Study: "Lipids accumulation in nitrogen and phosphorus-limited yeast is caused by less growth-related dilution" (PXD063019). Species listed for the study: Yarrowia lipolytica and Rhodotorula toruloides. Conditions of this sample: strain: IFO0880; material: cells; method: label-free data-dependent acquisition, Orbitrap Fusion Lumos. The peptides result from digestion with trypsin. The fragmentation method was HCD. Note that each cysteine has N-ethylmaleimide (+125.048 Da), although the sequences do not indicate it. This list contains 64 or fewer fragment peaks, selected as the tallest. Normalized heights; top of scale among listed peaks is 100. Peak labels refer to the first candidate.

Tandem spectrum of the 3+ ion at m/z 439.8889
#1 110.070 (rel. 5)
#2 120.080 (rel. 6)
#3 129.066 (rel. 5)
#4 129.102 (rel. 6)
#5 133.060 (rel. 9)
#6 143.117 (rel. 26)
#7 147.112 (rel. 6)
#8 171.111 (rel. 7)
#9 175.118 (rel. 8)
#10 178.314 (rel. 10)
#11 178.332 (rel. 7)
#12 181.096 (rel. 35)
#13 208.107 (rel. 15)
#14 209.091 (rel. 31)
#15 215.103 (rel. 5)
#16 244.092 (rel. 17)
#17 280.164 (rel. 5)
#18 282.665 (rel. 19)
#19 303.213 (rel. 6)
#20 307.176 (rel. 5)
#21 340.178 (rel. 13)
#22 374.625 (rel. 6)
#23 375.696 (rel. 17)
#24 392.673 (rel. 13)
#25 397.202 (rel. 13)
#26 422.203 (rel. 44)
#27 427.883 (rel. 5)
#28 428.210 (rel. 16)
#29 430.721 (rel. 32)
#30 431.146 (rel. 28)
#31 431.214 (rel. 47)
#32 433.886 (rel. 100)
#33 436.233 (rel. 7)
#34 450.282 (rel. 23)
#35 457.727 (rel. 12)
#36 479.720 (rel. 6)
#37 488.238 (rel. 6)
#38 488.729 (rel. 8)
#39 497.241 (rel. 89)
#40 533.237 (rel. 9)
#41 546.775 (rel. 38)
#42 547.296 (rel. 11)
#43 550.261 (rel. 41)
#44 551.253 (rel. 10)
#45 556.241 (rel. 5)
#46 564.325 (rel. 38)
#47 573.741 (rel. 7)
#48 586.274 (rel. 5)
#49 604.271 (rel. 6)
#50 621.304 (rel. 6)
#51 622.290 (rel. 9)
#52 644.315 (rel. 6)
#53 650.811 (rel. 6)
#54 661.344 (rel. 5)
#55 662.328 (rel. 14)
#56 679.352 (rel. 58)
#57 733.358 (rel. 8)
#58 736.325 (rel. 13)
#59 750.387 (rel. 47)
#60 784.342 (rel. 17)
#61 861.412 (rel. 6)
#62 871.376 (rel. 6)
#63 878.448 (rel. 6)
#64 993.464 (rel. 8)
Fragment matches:
| m/z | ion |
|---|---|
| 147.112 | y1 +K |
| 303.213 | y2 +R |
| 450.282 | y3 +F |
| 564.325 | y4 +N |
| 282.665 | y4++ |
| 679.352 | y5 +D |
| 340.178 | y5++ |
| 750.387 | y6 +A |
| 375.696 | y6++ |
| 878.448 | y7 +Q |
| 993.464 | y8 +D |
| 497.241 | y8++ |
| 546.775 | y9++ +V |
| 397.202 | y10+++ +P |
| 586.274 | b10++ |
| 129.102 | y1-H2O |
| 547.296 | y4-NH3 |
| 661.344 | y5-H2O |
| 662.328 | y5-NH3 |
| 733.358 | y6-NH3 |
| 861.412 | y7-NH3 |
| 430.721 | y7-H2O++ |
| 431.214 | y7-NH3++ |
| 488.238 | y8-H2O++ |
| 488.729 | y8-NH3++ |
| 208.107 | b2-H2O |
| 209.091 | b2-NH3 |
| 307.176 | b3-H2O |
| 422.203 | b4-H2O |
| 550.261 | b5-H2O |
| 621.304 | b6-H2O |
| 622.290 | b6-NH3 |
| 736.325 | b7-H2O |
| 433.886 | prec-H2O+++ |
| 215.103 | internal-VD |
| 244.092 | internal-DQ |
| 120.080 | immonium F |
Best hit: QPVDQADNFRK - 0.99
PTMs: none
Calculated mass: 1316.6473 Da
Precursor mass error: -1.9 ppm
Backbone bonds with an ion: 10 of 10
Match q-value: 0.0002
Measured neutral mass: 1316.645 Da
Stretches of unproven order: none